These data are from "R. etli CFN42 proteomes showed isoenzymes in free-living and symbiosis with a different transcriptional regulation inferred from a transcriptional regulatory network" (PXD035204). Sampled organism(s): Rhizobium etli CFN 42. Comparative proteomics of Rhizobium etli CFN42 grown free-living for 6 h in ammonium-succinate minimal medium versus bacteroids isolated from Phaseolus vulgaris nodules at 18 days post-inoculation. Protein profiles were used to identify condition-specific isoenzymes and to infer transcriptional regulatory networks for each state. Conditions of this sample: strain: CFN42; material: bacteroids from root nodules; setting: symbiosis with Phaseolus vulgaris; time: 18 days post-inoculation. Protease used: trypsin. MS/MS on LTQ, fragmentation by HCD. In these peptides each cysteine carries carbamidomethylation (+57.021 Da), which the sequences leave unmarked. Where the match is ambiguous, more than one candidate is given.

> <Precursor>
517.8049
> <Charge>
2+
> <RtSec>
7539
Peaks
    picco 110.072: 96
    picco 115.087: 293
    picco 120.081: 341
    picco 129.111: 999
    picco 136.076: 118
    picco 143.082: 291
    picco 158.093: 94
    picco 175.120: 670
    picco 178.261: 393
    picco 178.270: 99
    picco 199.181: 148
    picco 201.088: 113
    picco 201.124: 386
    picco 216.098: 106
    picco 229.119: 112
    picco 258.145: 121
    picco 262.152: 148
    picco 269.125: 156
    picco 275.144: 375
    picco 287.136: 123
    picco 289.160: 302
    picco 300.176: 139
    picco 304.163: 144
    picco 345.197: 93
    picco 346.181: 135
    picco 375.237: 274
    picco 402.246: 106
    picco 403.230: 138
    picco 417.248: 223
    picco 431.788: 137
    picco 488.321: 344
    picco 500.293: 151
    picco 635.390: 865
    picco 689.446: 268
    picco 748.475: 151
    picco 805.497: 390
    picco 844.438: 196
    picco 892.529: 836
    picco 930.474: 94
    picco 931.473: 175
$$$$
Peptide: AASGLFLLSR
Confidence in the match: 0.99
Mass error: +3.1 ppm | Intensity explained: 54% | Protein's organism: Rhizobium etli
Identified fragments: a(2) = 115.09 | imm(F) = 120.08 | b(2) = 143.08 | y(1)-NH3 = 158.09 | y(1) = 175.12 | LS internal = 201.12 | ASG internal = 216.10 | SGL internal = 258.15 | y(2) = 262.15 | b(4)-H2O = 269.13 | b(4) = 287.14 | y(3) = 375.24 | y(4) = 488.32 | y(5) = 635.39 | y(6) = 748.48 | y(7) = 805.50 | y(8) = 892.53